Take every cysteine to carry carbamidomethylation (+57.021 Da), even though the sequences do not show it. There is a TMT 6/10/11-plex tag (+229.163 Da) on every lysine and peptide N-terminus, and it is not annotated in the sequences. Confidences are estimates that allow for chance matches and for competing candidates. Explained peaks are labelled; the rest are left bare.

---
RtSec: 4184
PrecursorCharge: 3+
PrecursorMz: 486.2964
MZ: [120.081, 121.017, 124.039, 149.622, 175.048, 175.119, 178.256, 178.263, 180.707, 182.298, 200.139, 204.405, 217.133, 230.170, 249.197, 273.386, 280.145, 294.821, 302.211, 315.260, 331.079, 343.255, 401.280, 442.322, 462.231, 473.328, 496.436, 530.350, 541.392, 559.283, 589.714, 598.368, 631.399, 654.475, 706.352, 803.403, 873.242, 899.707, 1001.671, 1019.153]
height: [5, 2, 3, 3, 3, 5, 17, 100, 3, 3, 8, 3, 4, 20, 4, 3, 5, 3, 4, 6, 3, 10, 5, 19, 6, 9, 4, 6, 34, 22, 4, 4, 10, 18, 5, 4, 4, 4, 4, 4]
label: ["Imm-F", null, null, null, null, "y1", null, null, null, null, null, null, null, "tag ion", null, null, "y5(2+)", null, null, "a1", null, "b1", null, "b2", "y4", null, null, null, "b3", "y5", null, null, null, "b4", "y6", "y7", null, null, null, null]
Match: LVVLPFPGTER
Match probability: 0.99
Chemical formula: C66[13C]4H114N15[15N]O17 | Error: +1.5 ppm | Share of listed intensity explained: 41% | Stretches of unproven order: G8-E10

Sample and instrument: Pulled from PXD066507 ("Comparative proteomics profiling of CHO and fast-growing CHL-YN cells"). organism=Cricetulus griseus. Sample details: tmt channels: CHO-K1-IgG cells, CHL-YN-IgG cells, lung tissue (triplicates); fraction: 23. Proteins were subjected to digestion with trypsin. Acquired on Orbitrap Fusion Lumos with HCD.